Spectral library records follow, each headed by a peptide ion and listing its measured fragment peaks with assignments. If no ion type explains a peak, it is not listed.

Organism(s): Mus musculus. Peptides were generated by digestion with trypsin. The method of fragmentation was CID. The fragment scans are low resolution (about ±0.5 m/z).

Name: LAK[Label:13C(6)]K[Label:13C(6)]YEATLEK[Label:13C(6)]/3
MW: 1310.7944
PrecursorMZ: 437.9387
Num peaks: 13
135.2 18 y1-H2O
153.1 10 y1
157.1 17 a2
185.2 17 b2
284.1 9 y5++
373.5 9 b6++
395.2 11 y3
496.2 17 y4
564.6 100 y9++
567.3 35 y5
568.3 13 y5 13C
600.0 63 y10++
859.4 9 y7
How sure: 0.99